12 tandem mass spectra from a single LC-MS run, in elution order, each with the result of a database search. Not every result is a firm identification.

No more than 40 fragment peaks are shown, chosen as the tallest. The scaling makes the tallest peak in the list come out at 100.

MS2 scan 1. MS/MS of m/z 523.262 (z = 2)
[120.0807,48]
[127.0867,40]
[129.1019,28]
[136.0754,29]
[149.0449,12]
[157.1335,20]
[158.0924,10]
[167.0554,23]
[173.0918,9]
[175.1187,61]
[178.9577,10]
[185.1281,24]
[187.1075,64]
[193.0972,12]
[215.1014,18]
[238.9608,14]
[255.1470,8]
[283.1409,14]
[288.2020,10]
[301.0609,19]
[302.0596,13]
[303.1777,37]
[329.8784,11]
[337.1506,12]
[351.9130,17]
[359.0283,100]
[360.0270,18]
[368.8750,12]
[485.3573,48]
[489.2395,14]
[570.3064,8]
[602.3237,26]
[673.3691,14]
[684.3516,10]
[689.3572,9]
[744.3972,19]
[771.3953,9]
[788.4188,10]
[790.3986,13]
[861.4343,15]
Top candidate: DVFNSK(carb)HR
Confidence: 0.85
PTMs: carbamylation on K6 | Elemental formula: C44H68N16O14 | Matched intensity: 25% | Bond coverage: 4 of 7
Annotation: 120.08 imm. F, 158.09 y_1-17, 175.12 y_1, 187.11 a_2, 215.10 b_2, 570.31 y_4, 684.35 y_5

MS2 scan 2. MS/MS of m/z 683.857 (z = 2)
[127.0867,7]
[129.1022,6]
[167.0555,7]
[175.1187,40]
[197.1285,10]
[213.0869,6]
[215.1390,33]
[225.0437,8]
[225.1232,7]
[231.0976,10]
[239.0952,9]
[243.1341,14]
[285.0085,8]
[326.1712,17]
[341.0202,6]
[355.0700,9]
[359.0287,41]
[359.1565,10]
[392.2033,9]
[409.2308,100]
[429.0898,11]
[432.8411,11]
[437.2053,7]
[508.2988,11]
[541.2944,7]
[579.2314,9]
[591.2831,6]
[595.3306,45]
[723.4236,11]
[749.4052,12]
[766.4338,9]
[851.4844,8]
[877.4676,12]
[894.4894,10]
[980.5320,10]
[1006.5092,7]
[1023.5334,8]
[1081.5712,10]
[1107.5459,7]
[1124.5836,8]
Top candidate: ELTEQK(carb)SVPHR
Confidence: 0.90
PTMs: carbamylation on K6 | Elemental formula: C57H95N19O20 | Matched intensity: 67% | Bond coverage: 8 of 10
Annotation: 175.12 y_1, 197.13 internal-VP, 213.09 internal-TE-18, 215.14 a_2, 225.12 b_2-18, 231.10 internal-TE, 243.13 b_2, 326.17 b_3-18, 359.16 internal-TEQ, 392.20 y_3-17, 409.23 y_3, 508.30 y_4, 595.33 y_5, 749.41 y_6-17, 766.43 y_6, 877.47 y_7-17, 894.49 y_7, 1006.51 y_8-17, 1023.53 y_8, 1107.55 y_9-17, 1124.58 y_9

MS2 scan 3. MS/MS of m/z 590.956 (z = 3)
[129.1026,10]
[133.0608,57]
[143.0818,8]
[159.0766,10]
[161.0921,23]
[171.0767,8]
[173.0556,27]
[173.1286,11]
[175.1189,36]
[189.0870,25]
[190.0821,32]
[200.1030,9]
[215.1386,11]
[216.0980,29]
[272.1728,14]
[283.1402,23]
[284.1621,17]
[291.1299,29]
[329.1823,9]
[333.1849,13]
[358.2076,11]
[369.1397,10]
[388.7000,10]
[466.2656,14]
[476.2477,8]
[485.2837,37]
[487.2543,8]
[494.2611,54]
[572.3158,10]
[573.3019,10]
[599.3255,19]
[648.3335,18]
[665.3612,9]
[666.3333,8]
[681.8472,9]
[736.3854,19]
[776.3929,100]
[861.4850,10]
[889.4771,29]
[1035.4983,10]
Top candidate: TSLAQK(carb)TM(ox)DHNPNVR
Confidence: 0.35
Annotation: 161.09 a_2, 171.08 b_2-18, 175.12 y_1, 189.09 b_2, 284.16 b_3-18, 485.28 y_4, 599.33 y_5, 736.39 y_6, 1035.50 y_9-64

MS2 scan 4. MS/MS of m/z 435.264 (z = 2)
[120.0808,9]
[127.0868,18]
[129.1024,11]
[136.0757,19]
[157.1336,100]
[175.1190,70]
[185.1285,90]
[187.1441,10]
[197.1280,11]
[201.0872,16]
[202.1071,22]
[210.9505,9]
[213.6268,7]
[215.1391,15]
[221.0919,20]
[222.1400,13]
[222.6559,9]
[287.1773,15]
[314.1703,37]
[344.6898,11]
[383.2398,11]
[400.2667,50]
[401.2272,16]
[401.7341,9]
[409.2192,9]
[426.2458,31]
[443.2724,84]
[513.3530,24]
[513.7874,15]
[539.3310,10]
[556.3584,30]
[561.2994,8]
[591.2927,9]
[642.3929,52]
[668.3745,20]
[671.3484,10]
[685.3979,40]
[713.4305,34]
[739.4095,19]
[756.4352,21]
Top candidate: LAEIPK(carb)R
Confidence: 0.90
PTMs: carbamylation on K6 | Elemental formula: C38H68N12O11 | Matched intensity: 56% | Bond coverage: 5 of 6
Annotation: 157.13 a_2, 175.12 y_1, 185.13 b_2, 201.09 internal-AE, 314.17 b_3, 426.25 y_3-17, 443.27 y_3, 539.33 y_4-17, 556.36 y_4, 668.37 y_5-17, 685.40 y_5, 739.41 y_6-17, 756.44 y_6

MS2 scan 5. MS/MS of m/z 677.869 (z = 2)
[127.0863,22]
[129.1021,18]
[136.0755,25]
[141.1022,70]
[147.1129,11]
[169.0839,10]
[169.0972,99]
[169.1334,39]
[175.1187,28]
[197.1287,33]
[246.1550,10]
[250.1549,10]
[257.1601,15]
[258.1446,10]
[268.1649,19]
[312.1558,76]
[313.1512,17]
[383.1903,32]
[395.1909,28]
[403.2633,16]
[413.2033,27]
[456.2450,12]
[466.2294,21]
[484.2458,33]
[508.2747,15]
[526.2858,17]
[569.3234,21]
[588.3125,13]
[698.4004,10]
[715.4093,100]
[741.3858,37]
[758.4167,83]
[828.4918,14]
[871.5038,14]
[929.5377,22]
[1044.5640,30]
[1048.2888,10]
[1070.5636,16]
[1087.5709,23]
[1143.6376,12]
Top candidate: APVDTLPSQK(carb)QK
Confidence: 0.70
Annotation: 129.10 y_1-18, 141.10 a_2, 147.11 y_1, 169.10 b_2, 169.13 internal-PV-28, 197.13 internal-PV, 250.15 b_3-18, 257.16 y_2-18, 258.14 y_2-17, 268.16 b_3, 312.16 internal-PVD, 313.15 internal-PSQ, 383.19 b_4, 413.20 internal-PVDT, 456.25 a_5, 466.23 b_5-18, 484.25 b_5, 526.29 internal-PVDTL, 741.39 y_6-17, 758.42 y_6, 871.50 y_7, 1070.56 y_9-17, 1087.57 y_9

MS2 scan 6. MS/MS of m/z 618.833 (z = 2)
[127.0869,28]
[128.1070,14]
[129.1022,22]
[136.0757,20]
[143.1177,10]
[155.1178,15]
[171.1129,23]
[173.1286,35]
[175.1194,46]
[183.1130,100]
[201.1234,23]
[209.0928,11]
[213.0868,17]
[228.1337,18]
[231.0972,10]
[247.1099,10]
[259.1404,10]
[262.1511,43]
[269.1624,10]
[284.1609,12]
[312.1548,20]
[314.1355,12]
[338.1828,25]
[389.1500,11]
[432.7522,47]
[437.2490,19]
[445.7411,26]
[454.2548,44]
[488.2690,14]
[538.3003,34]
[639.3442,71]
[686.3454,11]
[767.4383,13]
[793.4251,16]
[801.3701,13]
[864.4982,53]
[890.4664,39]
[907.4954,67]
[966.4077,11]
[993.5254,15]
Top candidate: VTEPK(carb)TTVYR
Confidence: 0.85
PTMs: carbamylation on K5 | Elemental formula: C54H89N15O18 | Matched intensity: 60% | Bond coverage: 7 of 9
Annotation: 136.08 imm. Y, 173.13 a_2, 175.12 y_1, 183.11 b_2-18, 201.12 b_2, 213.09 internal-TE-18, 231.10 internal-TE, 269.16 internal-PK(carb), 312.15 b_3-18, 338.18 y_2, 437.25 y_3, 445.74 y_7-17^2, 454.25 y_7^2, 538.30 y_4, 639.34 y_5, 793.43 y_6-17, 890.47 y_7-17, 907.50 y_7

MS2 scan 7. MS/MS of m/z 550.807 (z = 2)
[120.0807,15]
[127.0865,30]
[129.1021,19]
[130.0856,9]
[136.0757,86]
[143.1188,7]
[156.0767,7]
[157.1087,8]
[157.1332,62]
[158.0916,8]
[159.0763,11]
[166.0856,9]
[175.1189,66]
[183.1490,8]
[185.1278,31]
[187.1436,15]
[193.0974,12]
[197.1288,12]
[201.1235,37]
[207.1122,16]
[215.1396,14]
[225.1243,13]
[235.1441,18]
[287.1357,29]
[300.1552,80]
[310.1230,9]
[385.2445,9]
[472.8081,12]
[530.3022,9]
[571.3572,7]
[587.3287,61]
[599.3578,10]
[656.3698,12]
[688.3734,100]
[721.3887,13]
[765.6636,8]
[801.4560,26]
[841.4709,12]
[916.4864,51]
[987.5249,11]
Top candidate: LADSK(carb)AVPTR
Confidence: 0.35
Annotation: 157.11 y_1-18, 157.13 a_2, 158.09 y_1-17, 175.12 y_1, 185.13 b_2, 300.16 b_3, 801.46 y_7, 916.49 y_8, 987.52 y_9

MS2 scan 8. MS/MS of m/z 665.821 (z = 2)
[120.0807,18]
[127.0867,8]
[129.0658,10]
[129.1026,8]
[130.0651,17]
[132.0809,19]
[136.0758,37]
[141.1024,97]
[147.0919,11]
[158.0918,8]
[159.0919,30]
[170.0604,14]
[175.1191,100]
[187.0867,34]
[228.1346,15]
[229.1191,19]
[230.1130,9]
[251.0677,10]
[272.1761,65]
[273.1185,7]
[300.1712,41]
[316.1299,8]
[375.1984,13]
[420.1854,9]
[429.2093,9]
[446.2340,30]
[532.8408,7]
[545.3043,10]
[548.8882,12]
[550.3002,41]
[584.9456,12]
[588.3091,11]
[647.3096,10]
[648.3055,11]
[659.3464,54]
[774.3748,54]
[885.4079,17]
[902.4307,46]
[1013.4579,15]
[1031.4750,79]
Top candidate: LWEQN(deam)NVAAER
Confidence: 0.98
PTMs: deamidation on N5 | Elemental formula: C57H87N17O20 | Matched intensity: 56% | Bond coverage: 8 of 10
Annotation: 158.09 y_1-17, 159.09 imm. W, 175.12 y_1, 272.18 a_2, 300.17 b_2, 316.13 internal-WE, 375.20 y_3, 429.21 b_3, 446.23 y_4, 545.30 y_5, 659.35 y_6, 774.37 y_7, 885.41 b_7, 902.43 y_8, 1013.46 y_9-18, 1031.48 y_9

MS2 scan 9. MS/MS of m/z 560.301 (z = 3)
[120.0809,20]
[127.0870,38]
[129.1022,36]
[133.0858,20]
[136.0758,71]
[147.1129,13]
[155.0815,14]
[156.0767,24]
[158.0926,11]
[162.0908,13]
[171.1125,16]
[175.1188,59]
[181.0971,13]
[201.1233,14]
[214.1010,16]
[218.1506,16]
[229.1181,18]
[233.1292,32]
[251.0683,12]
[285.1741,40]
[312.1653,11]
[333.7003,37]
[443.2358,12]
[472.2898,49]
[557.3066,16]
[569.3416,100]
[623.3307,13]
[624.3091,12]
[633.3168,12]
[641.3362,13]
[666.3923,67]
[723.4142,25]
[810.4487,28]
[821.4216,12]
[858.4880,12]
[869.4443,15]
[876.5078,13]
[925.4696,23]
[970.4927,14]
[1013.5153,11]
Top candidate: DRK(carb)PTLDSGPPPISR
Confidence: 0.85
Other contenders: (carb)-DRKPTLDSGPPPISR [0.05]
PTMs: carbamylation on K3 | Elemental formula: C71H119N23O24 | Matched intensity: 60% | Bond coverage: 9 of 14
Annotation for the leading candidate: 127.09 internal-GP-28, 155.08 internal-GP, 158.09 y_1-17, 175.12 y_1, 201.12 internal-IS, 229.12 internal-LD, 285.17 y_5^2, 312.17 b_5-18^2, 333.70 y_6^2, 443.24 b_3, 472.29 y_4, 569.34 y_5, 623.33 b_5-18, 624.31 b_5-17, 641.34 b_5, 666.39 y_6, 723.41 y_7, 810.45 y_8, 869.44 b_7, 925.47 y_9

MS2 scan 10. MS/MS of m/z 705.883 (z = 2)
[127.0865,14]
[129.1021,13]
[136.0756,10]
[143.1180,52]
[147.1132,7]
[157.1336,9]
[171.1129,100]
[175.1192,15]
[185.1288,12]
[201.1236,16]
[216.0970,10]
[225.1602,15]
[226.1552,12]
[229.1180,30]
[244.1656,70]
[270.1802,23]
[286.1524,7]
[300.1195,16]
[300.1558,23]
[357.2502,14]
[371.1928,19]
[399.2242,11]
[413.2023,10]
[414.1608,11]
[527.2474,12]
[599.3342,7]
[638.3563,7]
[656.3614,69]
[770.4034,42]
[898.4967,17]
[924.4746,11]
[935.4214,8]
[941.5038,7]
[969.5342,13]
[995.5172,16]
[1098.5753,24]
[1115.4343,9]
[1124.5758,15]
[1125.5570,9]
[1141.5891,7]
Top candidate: VAVEAK(carb)NPSDLPK
Confidence: 0.90
PTMs: carbamylation on K6 | Elemental formula: C61H103N17O21 | Matched intensity: 75% | Bond coverage: 9 of 12
Annotation: 129.10 y_1-18, 143.12 a_2, 147.11 y_1, 171.11 b_2, 201.12 internal-VE-28, 226.16 y_2-18, 229.12 internal-VE, 244.17 y_2, 270.18 b_3, 286.15 internal-K(carb)N, 300.12 internal-PSD, 300.16 internal-AVE, 357.25 y_3, 371.19 internal-AVEA, 399.22 b_4, 413.20 internal-PSDL, 414.16 internal-NPSD, 638.36 y_6-18, 656.36 y_6, 770.40 y_7, 924.47 y_8-17, 941.50 y_8, 995.52 y_9-17, 1141.59 y_10

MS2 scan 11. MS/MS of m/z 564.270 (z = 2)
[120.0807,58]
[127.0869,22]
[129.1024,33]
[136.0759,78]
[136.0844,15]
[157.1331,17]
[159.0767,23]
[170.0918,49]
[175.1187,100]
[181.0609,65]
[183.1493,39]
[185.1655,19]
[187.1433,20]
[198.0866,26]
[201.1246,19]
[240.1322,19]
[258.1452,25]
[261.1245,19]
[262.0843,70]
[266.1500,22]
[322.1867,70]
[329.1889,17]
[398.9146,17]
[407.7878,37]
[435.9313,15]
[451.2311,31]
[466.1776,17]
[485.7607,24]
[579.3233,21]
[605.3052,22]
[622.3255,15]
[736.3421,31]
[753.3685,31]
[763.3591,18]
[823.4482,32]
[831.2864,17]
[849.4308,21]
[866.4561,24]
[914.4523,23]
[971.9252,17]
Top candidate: NM(ox)IMK(carb)EFR
Confidence: 0.85
PTMs: oxidation on M2 and carbamylation on K5 | Elemental formula: C47H78N14O14S2 | Matched intensity: 40% | Bond coverage: 6 of 7
Annotation: 120.08 imm. F, 175.12 y_1, 198.09 b_2-64, 262.08 b_2, 322.19 y_2, 451.23 y_3, 605.31 y_4-17, 622.33 y_4, 736.34 y_5-17, 753.37 y_5, 849.43 y_6-17, 866.46 y_6

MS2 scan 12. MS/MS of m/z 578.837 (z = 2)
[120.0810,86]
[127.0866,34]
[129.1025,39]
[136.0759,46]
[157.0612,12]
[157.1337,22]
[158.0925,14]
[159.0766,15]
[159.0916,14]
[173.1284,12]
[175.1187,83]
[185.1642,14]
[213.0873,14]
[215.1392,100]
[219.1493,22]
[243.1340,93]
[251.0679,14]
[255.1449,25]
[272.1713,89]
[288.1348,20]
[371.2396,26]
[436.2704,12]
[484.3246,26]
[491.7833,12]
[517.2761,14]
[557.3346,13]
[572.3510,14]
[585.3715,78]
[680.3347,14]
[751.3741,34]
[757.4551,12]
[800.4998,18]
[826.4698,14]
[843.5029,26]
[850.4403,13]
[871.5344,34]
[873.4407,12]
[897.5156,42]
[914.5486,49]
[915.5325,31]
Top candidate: LEASK(carb)TLVPR
Confidence: 0.90
PTMs: carbamylation on K5 | Elemental formula: C50H89N15O16 | Matched intensity: 55% | Bond coverage: 7 of 9
Annotation: 158.09 y_1-17, 159.08 internal-AS, 175.12 y_1, 215.14 a_2, 243.13 b_2, 255.14 y_2-17, 272.17 y_2, 371.24 y_3, 484.32 y_4, 491.78 b_9^2, 585.37 y_5, 826.47 y_7-17, 843.50 y_7, 897.52 y_8-17, 914.55 y_8

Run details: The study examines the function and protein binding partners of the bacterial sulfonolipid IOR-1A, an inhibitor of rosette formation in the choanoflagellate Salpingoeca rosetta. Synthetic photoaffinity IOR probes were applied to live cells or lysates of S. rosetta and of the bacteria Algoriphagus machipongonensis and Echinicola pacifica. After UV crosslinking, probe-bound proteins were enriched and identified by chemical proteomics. Proteins were digested with trypsin.